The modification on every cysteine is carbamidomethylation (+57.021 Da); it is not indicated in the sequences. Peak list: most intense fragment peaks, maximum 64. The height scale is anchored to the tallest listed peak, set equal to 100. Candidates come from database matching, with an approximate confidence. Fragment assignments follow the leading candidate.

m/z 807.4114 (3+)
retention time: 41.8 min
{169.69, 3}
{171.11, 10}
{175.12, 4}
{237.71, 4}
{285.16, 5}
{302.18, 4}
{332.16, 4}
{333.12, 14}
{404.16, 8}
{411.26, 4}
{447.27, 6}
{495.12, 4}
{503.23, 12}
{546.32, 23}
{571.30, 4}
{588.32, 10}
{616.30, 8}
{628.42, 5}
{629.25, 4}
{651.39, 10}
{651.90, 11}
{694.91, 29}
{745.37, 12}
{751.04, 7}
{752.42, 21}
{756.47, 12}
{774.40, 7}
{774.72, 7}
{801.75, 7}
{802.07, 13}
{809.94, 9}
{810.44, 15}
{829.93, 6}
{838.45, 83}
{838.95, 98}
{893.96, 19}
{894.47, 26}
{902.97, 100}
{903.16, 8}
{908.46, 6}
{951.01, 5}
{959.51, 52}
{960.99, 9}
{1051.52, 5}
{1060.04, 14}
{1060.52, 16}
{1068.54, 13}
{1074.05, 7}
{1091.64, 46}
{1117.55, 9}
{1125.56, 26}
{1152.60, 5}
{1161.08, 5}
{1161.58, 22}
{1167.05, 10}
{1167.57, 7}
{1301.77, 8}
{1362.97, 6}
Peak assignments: 175.12: y1, 628.42: y5, 756.47: y6, 447.27: y7^2, 1091.64: y9, 546.32: y9^2, 1301.77: y11, 651.39: y11^2, 694.91: y12^2, 752.42: y13^2, 809.94: y14^2, 838.45: y15^2, 902.97: y16^2, 959.51: y17^2, 1068.54: y18^2, 1125.56: y19^2, 1161.08: y20^2, 774.40: y20^3, 171.11: b2, 285.16: b3, 503.23: b4, 829.93: y15-NH3^2, 893.96: y16-H2O^2, 951.01: y17-NH3^2, 1060.04: y18-NH3^2, 332.16: internal W(diox)L, 333.12: internal NW(diox), 404.16: internal ANW(diox), 651.90: y11^2 iso1, 810.44: y14^2 iso1, 838.95: y15^2 iso1, 894.47: y16-H2O^2 iso1
Peptide call: VANW(diox)LEGDDSPLPTHQLLNLR 0.90
Molecular formula: C106H166N30O35
Matched intensity: 78%
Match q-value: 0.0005
Protein match: Bifunctional purine biosynthesis protein PurH (purH, A0A0D8FSY9)
Location: 173-193
Measured neutral mass: 2419.212 Da
Order taken from the database: P11-L12, P13-T14, L17-L20

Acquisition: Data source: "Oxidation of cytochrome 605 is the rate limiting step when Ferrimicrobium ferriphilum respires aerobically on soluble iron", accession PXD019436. The sample was prepared from Ferrimicrobium acidiphilum DSM 19497. Sample details: strain: DSM 19497; material: cells. The peptides result from digestion with trypsin. Acquisition: HCD on Orbitrap Fusion.